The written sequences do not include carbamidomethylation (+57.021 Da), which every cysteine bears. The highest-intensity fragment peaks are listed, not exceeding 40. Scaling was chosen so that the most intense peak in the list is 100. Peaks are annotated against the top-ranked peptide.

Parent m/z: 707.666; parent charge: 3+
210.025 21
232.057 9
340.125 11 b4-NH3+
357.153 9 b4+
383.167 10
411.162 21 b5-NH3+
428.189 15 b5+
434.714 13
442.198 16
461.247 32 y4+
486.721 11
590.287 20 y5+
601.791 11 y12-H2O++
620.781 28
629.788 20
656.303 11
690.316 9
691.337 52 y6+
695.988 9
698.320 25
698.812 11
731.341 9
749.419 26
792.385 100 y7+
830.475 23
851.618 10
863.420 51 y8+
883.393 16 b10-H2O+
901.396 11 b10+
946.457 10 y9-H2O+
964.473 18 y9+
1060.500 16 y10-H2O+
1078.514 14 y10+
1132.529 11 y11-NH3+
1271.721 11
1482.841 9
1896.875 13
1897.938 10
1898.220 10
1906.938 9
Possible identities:
1) AGNNATEATAAANTATTEANTR (0.90)
Modified residues: none | Elemental formula: C82H137N29O37 | Calculated mass: 2119.9730 Da | Share of listed intensity explained: 57% | Bonds covered: 10 of 21 | Source protein: Methyl-accepting transducer domain-containing protein (cbdbA727, A0A916NZ72) | Location: 601-622 | Organism: Dehalococcoides mccartyi | Order not shown by the fragments: A1-N4, T6-A10, A19-R22

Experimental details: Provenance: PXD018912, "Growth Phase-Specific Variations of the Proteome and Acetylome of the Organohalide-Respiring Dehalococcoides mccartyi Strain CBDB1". Sample: Dehalococcoides mccartyi CBDB1. Conditions of this sample: strain: CBDB1; material: cells; medium: carbonate-buffered synthetic medium with acetate, hydrogen and 1,2,3-trichlorobenzene. Cleavage enzyme: trypsin.